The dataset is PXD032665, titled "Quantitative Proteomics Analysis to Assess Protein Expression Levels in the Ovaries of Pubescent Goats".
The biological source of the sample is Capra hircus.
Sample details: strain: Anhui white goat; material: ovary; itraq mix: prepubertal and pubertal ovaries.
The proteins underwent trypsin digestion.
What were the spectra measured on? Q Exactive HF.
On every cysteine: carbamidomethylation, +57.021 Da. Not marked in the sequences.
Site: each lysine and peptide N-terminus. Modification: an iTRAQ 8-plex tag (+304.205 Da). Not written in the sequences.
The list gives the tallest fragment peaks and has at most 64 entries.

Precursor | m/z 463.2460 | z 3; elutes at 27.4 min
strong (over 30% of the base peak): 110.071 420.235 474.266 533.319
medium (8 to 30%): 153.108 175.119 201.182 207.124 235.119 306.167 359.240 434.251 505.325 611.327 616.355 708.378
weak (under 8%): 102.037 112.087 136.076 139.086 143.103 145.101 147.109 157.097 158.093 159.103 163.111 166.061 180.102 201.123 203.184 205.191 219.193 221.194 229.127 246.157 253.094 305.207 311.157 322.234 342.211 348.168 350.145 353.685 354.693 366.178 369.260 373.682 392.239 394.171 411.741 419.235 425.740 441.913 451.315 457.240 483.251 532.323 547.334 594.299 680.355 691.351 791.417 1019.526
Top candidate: DLM[Oxidation]PHDLAR - 0.99
Elemental formula: C52[13C]7H98N17[15N]O18S | Precursor error: -5.1 ppm | Protein match: Trifunctional enzyme subunit beta, mitochondrial (HADHB, A0A452FZ72) | Residues: 74-82 | Measured neutral mass: 1386.716 Da | Residues whose order the peaks leave open: none
Peak labels: 420.235: b1, 474.266: y4, 533.319: b2, 110.071: imm H, 359.240: y3, 708.378: y6, 175.119: y1, 306.167: y5++, 611.327: y5, 235.119: int. PH, 207.124: int. PH-CO, 505.325: a2, 350.145: int. PHD, 354.693: y6++, 253.094: int. HD, 158.093: y1-NH3, 229.127: y2-NH3, 441.913: prec-CH4SO+++, 112.087: imm R-NH3, 246.157: y2, 366.178: int. HDL, 342.211: y3-NH3, 457.240: prec-H2O+++, 691.351: y6-NH3, 680.355: b3, 791.417: y7-CH4SO, 594.299: y5-NH3